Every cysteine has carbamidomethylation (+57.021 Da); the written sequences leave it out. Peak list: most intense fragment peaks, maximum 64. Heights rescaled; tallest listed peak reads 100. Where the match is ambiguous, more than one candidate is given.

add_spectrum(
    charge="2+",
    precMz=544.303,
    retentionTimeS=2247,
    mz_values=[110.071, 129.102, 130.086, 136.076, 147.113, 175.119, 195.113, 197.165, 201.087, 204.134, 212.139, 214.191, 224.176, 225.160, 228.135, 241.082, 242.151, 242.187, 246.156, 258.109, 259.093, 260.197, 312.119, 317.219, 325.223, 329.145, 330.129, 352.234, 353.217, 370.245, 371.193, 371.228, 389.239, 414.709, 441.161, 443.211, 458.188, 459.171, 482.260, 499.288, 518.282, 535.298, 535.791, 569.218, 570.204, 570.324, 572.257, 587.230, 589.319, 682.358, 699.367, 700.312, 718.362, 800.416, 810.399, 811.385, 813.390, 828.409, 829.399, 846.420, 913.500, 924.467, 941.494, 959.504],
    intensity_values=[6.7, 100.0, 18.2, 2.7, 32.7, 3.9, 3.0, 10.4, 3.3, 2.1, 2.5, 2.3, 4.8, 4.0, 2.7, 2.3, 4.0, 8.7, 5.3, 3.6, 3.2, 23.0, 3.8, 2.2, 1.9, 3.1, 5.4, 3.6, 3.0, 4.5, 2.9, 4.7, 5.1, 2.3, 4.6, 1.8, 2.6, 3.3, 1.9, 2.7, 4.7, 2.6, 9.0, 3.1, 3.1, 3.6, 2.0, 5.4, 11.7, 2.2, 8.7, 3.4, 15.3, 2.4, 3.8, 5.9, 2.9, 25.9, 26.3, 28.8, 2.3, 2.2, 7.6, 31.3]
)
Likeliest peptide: KLQEAEELK
Probability: 0.98
Elemental formula: C47H82N12O17; Bonds covered: 8 of 8; Neutral mass: 1086.591 Da
Fragment ions: y1-H2O at 129.102; y1-NH3 at 130.086; y1 at 147.113; internal-EA at 201.087; a2 at 214.191; b2-H2O at 224.176; b2-NH3 at 225.160; internal-EE-H2O at 241.082; internal-LQ at 242.151; b2 at 242.187; internal-QE at 258.109; internal-EE at 259.093; y2 at 260.197; internal-EAE-H2O at 312.119; internal-QEA at 329.145; internal-EAE at 330.129; b3-H2O at 352.234; b3-NH3 at 353.217; b3 at 370.245; internal-LQE at 371.193; y3-H2O at 371.228; y3 at 389.239; b7++ at 414.709; internal-AEEL at 443.211; internal-QEAE at 458.188; internal-EAEE at 459.171; b4-NH3 at 482.260; b4 at 499.288; y4 at 518.282; prec-H2O++ at 535.298; prec-NH3++ at 535.791; b5 at 570.324; y5 at 589.319; b6 at 699.367; y6 at 718.362; a7 at 800.416; b7-H2O at 810.399; b7-NH3 at 811.385; b7 at 828.409; y7-NH3 at 829.399; y7 at 846.420; a8 at 913.500; b8-NH3 at 924.467; b8 at 941.494; y8 at 959.504

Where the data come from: Proteins were proteolysed with trypsin. For these measurements the instrument was Orbitrap Exploris 480 and fragmentation was done by HCD.